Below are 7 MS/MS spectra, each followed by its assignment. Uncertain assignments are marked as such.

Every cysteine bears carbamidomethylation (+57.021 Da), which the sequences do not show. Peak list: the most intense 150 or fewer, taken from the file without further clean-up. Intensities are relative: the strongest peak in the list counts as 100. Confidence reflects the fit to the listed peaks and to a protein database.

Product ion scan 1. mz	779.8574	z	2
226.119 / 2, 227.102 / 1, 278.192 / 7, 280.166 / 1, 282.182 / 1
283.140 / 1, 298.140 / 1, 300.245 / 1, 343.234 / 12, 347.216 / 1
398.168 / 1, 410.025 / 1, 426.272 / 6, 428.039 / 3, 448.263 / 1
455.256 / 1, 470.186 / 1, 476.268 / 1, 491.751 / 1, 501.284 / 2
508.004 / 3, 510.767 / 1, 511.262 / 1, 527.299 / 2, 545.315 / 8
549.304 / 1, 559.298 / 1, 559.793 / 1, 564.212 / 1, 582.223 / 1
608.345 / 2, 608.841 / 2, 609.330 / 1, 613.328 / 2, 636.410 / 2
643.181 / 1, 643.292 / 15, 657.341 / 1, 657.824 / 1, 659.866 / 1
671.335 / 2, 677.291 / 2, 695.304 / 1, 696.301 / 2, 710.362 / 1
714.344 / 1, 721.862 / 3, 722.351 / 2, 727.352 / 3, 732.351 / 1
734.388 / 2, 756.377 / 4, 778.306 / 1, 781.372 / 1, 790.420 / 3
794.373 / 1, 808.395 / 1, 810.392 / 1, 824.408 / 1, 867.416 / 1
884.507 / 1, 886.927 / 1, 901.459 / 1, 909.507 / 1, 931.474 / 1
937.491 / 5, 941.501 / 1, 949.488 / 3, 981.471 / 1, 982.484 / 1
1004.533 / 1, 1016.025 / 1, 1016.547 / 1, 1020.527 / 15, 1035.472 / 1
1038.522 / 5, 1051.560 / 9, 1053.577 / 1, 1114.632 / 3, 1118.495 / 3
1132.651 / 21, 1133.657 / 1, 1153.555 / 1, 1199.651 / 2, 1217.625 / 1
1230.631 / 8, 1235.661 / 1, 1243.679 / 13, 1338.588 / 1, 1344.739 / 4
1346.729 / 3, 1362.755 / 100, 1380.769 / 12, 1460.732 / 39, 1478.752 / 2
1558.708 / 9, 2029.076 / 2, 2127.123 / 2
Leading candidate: FT[+79.9663]PERNPIT[+79.9663]PVK
Est. probability: 99%
Other contenders: -
Fragment matches:
343.234,y3
734.388,y6
1004.533,y8
1230.631,y10
1035.472,b8
426.272,y4-H3PO4
636.410,y6-H3PO4
1132.651,y10-H3PO4
657.341,y11-H3PO4 2+
727.352,b6-H3PO4
824.408,b7-H3PO4
937.491,b8-H3PO4
1118.495,b9-H3PO4
657.824,b11-H3PO4 2+
1558.708,prec
1133.657,y10-H3PO4 isotope

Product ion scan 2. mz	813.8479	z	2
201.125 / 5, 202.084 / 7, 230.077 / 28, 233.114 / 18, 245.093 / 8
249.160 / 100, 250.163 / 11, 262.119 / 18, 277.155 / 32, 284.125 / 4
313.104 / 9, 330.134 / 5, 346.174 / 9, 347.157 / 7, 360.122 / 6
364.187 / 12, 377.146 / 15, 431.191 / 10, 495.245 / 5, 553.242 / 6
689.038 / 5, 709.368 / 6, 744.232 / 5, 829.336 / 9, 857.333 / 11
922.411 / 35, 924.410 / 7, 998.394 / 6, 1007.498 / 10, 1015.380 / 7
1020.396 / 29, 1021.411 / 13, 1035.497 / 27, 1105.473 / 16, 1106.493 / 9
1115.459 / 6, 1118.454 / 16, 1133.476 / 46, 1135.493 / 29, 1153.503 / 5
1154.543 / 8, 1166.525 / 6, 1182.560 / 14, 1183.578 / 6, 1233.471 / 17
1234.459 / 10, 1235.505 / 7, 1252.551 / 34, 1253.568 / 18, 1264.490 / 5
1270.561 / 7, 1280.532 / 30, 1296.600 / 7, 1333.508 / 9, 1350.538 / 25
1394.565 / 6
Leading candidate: YLSMSRS[+79.9663]DIFNDV
Est. probability: 50%
Other contenders: YLSMS[+79.9663]RSDIFNDV (45%)
Fragment matches for the first candidate:
233.114,y2
347.157,y3
1350.538,y11
277.155,b2
364.187,b3
1020.396,b8
1133.476,b9
1280.532,b10
1394.565,b11
330.134,y3-NH3
1252.551,y11-H3PO4
1333.508,y11-NH3
346.174,b3-H2O
922.411,b8-H3PO4
1035.497,b9-H3PO4
1115.459,b9-H2O
1182.560,b10-H3PO4
1296.600,b11-H3PO4
249.160,a2
1105.473,a9
201.125,LS internal
202.084,ND-CO internal
230.077,ND internal
262.119,FN internal
377.146,FND internal
250.163,a2 isotope

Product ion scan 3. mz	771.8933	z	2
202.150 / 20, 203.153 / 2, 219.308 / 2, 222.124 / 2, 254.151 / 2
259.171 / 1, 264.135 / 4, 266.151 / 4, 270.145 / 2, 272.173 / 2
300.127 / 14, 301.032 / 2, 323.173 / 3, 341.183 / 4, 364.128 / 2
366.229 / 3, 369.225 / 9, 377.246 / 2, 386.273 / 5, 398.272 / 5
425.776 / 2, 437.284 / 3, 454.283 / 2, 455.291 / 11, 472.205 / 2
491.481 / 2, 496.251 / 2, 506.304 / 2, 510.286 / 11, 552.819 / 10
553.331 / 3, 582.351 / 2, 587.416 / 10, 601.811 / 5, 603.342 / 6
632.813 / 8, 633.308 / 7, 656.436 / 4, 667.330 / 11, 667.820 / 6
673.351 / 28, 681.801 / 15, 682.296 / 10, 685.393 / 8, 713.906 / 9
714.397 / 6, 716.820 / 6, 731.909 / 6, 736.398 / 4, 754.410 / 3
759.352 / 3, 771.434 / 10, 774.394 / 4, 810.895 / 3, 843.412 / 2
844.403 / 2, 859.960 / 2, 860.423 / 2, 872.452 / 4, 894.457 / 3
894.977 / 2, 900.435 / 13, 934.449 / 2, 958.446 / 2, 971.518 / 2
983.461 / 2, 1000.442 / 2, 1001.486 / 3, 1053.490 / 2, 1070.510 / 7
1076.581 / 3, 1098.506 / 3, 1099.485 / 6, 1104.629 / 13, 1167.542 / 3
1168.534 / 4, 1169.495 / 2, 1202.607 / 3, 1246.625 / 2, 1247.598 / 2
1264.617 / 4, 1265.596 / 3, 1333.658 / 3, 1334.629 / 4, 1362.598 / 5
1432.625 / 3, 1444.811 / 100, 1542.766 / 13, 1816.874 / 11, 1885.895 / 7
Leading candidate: APATPASAT[+79.9663]LGRPPR
Est. probability: 55%
Other contenders: APATPAS[+79.9663]ATLGRPPR (35%)
Fragment matches for the first candidate:
272.173,y2
369.225,y3
582.351,y5
1202.607,y11
601.811,y11 2+
341.183,b4
1104.629,y11-H3PO4
552.819,y11-H3PO4 2+
603.342,y12-H3PO4 2+
222.124,b3-H2O
323.173,b4-H2O
1076.581,b12-H3PO4

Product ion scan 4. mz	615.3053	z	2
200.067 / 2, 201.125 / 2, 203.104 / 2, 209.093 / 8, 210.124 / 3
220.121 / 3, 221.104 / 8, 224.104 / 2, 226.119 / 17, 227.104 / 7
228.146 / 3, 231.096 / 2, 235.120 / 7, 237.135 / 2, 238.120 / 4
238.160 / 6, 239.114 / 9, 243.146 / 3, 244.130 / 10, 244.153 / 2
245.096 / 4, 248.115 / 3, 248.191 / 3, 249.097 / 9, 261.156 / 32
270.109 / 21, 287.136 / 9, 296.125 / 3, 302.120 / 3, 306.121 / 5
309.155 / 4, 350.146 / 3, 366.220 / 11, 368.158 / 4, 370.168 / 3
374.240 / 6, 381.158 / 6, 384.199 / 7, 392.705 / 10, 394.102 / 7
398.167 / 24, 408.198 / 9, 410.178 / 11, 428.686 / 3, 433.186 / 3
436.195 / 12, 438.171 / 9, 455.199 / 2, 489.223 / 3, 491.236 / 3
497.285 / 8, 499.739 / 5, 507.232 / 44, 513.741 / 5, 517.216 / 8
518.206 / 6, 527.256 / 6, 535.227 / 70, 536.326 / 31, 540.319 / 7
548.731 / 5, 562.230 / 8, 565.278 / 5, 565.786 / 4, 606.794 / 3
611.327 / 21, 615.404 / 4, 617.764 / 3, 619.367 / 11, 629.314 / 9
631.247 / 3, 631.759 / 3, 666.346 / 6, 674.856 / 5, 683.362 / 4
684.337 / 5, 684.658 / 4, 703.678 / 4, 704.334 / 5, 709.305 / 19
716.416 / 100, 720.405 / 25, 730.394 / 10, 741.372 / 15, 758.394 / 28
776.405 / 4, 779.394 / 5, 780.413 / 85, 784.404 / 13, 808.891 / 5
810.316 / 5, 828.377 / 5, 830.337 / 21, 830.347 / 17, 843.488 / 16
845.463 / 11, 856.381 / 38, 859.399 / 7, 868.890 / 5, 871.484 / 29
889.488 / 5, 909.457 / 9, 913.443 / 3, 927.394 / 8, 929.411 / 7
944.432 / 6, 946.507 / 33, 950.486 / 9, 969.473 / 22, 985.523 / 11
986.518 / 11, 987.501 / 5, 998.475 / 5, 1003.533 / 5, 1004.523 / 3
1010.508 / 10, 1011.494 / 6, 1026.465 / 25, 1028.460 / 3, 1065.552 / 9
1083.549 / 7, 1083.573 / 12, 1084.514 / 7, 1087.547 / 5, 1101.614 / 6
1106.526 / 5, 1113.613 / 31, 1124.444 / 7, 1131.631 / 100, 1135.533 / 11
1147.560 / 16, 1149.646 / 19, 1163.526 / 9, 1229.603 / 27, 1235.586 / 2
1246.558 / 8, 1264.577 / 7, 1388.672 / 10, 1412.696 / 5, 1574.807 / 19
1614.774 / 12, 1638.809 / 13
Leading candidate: RASS[+79.9663]LNFLNK
Est. probability: 60%
Other contenders: RAS[+79.9663]SLNFLNK (40%)
Fragment matches for the first candidate:
261.156,y2
374.240,y3
228.146,b2
709.305,b6
856.381,b7
428.686,b7 2+
969.473,b8
243.146,y2-H2O
244.130,y2-NH3
384.199,b4-H3PO4
497.285,b5-H3PO4
611.327,b6-H3PO4
758.394,b7-H3PO4
871.484,b8-H3PO4
985.523,b9-H3PO4
828.377,a7
606.794,prec-NH3 2+
1229.603,prec
986.518,b9-H3PO4 isotope

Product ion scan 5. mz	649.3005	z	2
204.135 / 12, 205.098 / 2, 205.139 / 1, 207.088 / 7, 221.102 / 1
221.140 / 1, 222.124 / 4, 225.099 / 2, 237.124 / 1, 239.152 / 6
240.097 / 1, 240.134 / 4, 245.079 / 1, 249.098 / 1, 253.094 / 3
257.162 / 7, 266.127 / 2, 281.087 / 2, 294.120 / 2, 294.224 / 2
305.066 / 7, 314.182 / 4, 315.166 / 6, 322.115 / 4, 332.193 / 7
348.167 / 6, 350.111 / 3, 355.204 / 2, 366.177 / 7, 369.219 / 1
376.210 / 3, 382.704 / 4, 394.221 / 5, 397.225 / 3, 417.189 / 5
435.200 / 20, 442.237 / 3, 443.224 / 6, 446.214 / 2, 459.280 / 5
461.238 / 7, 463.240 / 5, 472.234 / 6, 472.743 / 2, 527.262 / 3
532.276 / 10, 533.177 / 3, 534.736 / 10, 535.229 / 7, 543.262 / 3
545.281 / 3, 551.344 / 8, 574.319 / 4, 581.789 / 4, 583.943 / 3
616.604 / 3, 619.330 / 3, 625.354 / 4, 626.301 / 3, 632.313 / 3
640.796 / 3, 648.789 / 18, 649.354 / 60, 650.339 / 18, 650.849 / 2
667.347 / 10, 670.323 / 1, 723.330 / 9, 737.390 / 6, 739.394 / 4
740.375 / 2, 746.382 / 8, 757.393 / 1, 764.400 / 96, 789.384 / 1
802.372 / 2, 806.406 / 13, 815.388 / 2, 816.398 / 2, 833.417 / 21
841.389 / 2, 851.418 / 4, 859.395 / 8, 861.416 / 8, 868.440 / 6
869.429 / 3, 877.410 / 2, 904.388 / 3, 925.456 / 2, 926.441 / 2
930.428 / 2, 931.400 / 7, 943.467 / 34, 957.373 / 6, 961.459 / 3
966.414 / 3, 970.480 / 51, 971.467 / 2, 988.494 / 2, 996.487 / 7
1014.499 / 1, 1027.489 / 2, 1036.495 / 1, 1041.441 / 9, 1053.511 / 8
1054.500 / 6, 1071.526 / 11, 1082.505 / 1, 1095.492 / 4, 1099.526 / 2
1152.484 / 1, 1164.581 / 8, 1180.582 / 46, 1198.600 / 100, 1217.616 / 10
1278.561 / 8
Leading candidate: KQHS[+79.9663]YIEQGK
Est. probability: 99%
Other contenders: -
Fragment matches:
204.135,y2
332.193,y3
461.238,y4
574.319,y5
737.390,y6
904.388,y7
1041.441,y8
257.162,b2
394.221,b3
966.414,b7
314.182,y3-H2O
315.166,y3-NH3
443.224,y4-H2O
806.406,y7-H3PO4
943.467,y8-H3PO4
472.234,y8-H3PO4 2+
1071.526,y9-H3PO4
1152.484,y9-NH3
239.152,b2-H2O
240.134,b2-NH3
376.210,b3-H2O
463.240,b4-H3PO4
626.301,b5-H3PO4
739.394,b6-H3PO4
868.440,b7-H3PO4
996.487,b8-H3PO4
1053.511,b9-H3PO4
527.262,b9-H3PO4 2+
640.796,prec-NH3 2+
205.139,y2 isotope

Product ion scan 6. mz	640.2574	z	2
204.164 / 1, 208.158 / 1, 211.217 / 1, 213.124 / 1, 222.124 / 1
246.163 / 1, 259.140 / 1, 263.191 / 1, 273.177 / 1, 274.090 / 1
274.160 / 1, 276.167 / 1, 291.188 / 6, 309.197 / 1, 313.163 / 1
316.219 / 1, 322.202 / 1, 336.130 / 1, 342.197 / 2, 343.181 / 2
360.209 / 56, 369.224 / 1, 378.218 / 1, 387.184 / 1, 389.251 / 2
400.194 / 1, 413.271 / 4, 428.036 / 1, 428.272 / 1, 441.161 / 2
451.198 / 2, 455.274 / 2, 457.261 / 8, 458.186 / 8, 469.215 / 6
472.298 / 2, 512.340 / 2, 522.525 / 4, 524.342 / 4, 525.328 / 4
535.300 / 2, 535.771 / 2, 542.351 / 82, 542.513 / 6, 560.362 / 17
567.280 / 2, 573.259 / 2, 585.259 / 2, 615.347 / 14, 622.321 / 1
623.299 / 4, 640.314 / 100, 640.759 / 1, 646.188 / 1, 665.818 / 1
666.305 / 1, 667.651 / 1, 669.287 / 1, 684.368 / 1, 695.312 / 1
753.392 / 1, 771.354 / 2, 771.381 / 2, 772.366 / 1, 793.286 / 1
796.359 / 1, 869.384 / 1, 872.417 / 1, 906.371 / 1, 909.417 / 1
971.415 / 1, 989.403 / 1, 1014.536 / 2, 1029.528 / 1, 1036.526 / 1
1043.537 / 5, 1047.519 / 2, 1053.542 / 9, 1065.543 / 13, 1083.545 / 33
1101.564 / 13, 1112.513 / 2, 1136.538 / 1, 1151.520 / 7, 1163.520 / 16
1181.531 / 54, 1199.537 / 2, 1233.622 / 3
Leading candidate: S[+79.9663]SRSS[+79.9663]PELTR
Est. probability: 65%
Other contenders: S[+79.9663]SRS[+79.9663]SPELTR (15%); none of these (20%)
Fragment matches for the first candidate:
276.167,y2
389.251,y3
615.347,y5
869.384,y7
1112.513,y9
259.140,y2-NH3
684.368,y6-H3PO4
1014.536,y9-H3PO4
313.163,b3-H3PO4
400.194,b4-H3PO4
793.286,b7-H3PO4
906.371,b8-H3PO4

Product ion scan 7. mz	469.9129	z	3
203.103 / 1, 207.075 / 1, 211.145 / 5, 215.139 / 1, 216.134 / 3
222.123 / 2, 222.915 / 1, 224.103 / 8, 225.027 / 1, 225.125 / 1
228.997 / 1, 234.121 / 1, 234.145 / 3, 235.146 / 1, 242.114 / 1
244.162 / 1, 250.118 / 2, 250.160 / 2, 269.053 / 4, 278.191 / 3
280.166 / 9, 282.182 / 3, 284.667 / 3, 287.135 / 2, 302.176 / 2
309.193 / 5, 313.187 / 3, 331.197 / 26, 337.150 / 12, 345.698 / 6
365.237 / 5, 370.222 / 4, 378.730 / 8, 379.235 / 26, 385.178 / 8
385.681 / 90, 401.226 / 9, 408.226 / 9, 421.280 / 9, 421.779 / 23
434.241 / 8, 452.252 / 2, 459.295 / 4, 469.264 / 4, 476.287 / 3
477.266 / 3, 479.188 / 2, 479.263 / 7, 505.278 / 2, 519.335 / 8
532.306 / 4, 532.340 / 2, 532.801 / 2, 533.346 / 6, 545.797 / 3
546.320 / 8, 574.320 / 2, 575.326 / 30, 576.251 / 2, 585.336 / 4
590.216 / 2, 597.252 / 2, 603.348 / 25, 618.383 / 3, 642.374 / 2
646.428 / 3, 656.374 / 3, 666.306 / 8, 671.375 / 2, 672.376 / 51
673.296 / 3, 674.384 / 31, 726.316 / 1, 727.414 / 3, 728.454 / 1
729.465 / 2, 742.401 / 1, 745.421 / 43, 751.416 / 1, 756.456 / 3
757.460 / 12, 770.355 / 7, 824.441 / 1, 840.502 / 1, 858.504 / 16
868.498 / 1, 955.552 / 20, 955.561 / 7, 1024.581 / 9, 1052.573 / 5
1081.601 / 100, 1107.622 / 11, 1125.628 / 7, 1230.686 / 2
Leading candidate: AITS[+79.9663]PLAAGSKPSK
Est. probability: 80%
Other contenders: AIT[+79.9663]SPLAAGSKPSK (20%)
Fragment matches for the first candidate:
234.145,y2
331.197,y3
459.295,y4
546.320,y5
603.348,y6
302.176,y6 2+
674.384,y7
745.421,y8
858.504,y9
955.561,y10
216.134,y2-H2O
313.187,y3-H2O
585.336,y6-H2O
656.374,y7-H2O
727.414,y8-H2O
840.502,y9-H2O
1024.581,y11-H3PO4
1125.628,y12-H3PO4
452.252,b5-H3PO4
282.182,PLA internal
287.135,AAGS internal
479.188,ITS[+79.9663]P internal
235.146,y2 isotope

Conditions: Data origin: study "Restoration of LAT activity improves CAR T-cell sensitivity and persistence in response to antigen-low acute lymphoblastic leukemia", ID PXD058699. The biological material was derived from Homo sapiens. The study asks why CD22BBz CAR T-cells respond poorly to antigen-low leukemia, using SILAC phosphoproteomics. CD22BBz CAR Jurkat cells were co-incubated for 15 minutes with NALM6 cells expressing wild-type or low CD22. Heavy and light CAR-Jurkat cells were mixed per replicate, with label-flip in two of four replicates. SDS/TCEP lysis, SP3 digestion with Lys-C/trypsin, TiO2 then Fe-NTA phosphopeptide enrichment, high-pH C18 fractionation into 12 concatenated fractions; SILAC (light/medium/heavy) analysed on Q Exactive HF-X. Enzyme used for proteolysis: trypsin. MS used: Q Exactive HF-X. Fragments with a clear isotope pattern were recalculated as singly charged ions.